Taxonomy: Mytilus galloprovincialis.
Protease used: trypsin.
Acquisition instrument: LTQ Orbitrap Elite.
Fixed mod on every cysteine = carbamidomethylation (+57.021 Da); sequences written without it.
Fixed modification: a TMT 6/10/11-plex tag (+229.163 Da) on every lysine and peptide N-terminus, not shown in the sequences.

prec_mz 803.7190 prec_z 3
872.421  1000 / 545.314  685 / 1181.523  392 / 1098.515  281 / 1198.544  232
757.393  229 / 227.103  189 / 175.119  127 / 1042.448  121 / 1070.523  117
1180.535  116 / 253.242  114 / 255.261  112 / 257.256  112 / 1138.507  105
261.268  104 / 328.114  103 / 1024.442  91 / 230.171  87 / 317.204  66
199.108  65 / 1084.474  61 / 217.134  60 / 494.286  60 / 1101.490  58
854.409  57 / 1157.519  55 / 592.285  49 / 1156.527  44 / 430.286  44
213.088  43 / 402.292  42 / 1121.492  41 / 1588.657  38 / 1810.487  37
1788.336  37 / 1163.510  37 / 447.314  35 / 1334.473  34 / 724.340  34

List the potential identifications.
SLDPDDPEIPFTEDDYRR - firm, 99%

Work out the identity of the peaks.
y(1) (175.119), y(3) (494.286), y(5) (724.340), y(8) (1101.490), y(9) (1198.544), b(1) (317.204), b(2) (430.286), b(3) (545.314), b(5) (757.393), b(6) (872.421), b(8) (1098.515), y(4)-NH3 (592.285), y(8)-NH3 (1084.474), y(9)-H2O (1180.535), y(9)-NH3 (1181.523), b(6)-H2O (854.409), a(2) (402.292), a(8) (1070.523), int(PE-CO) (199.108), int(DP) (213.088), int(PE) (227.103), int(DPD) (328.114), tag ion (230.171)

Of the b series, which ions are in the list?
b1, b2, b3, b5, b6 and b8.

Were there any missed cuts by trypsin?
The sequence shows 1: after R17.